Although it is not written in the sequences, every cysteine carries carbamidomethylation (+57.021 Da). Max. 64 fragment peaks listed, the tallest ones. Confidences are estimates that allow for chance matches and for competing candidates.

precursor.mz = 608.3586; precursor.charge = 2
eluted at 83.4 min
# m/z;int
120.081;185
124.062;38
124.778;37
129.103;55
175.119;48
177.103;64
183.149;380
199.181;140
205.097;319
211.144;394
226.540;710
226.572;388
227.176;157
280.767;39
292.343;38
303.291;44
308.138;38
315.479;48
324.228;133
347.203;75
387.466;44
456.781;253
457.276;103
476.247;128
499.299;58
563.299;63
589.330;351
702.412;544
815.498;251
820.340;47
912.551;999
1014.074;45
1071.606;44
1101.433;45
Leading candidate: FGVPLILETAR
Conf.: 99%
Modifications: none
Calculated mass: 1214.7023 Da
Precursor mass error: +0.3 ppm
Backbone bonds with an ion: 8 of 10
Protein: NAD(P)-dependent dehydrogenase, short-chain alcohol dehydrogenase family (SAMN02745226_01813, A0A1M7TC34)
Residues: 117-127
Species: Fervidobacterium gondwanense
Assignments: 175.119 (y1) | 347.203 (y3) | 476.247 (y4) | 589.330 (y5) | 702.412 (y6) | 815.498 (y7) | 912.551 (y8) | 456.781 (y8^2+) | 205.097 (b2) | 177.103 (a2) | 183.149 (int PL-CO) | 199.181 (int LI-CO) | 211.144 (int PL) | 227.176 (int LI) | 324.228 (int PLI) | 120.081 (immonium F)

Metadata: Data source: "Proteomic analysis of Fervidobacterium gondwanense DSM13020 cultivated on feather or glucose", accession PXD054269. The origin of the sample is Fervidobacterium gondwanense DSM 13020. Sample details: strain: DSM 13020; genome: CP126501. Digestion enzyme: trypsin. Acquisition was done on Orbitrap Exploris 480.